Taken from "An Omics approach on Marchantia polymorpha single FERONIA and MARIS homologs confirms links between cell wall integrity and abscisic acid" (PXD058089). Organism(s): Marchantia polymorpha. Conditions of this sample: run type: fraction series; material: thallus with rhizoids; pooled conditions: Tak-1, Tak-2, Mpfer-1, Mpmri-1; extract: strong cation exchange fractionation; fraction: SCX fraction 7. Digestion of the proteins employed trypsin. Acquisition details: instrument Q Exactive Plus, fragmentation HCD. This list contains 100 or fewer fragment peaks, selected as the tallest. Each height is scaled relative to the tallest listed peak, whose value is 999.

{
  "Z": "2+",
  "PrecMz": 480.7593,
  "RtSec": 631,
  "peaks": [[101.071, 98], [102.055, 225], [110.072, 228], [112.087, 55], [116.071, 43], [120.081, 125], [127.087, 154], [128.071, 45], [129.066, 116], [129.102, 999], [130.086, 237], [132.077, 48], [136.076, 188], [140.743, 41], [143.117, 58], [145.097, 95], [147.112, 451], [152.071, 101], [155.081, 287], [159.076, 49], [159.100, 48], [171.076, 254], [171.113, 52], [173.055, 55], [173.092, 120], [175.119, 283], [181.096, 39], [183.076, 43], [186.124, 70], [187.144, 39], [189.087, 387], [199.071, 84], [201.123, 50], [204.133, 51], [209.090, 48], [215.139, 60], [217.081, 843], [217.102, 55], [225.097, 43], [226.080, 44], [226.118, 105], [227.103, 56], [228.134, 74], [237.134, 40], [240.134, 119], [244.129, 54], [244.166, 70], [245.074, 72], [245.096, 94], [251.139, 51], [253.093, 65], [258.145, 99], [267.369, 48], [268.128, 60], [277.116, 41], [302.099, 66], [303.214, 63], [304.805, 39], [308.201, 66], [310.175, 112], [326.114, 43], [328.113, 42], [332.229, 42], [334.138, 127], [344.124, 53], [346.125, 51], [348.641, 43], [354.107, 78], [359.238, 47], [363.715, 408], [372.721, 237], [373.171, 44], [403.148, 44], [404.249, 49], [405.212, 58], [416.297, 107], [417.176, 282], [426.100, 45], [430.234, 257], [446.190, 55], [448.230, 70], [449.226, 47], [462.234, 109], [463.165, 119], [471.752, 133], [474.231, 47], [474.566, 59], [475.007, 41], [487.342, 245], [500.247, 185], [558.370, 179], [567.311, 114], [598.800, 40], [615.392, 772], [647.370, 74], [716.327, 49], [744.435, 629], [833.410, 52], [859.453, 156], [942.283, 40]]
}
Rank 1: TDEGAALRK
Estimated probability: 99%
Also possible: nothing close
Bonds covered: 7 of 8; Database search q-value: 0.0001; Source protein: Glycosyltransferase (AXG93_2145s1990, A0A176VYL1); Protein positions: 450-458; Neutral mass: 959.504 Da
Peak assignments: 147.112 -> y1, 303.214 -> y2, 416.297 -> y3, 558.370 -> y5, 615.392 -> y6, 308.201 -> y6^2, 744.435 -> y7, 372.721 -> y7^2, 430.234 -> y8^2, 217.081 -> b2, 346.125 -> b3, 403.148 -> b4, 129.102 -> y1-18, 130.086 -> y1-17, 363.715 -> y7-18^2, 199.071 -> b2-18, 328.113 -> b3-18, 189.087 -> a2, 471.752 -> parent-18^2, 101.071 -> int. GA-28, 129.066 -> int. GA, 245.074 -> int. DE, 302.099 -> int. DEG, 102.055 -> immonium E, 112.087 -> immonium R-17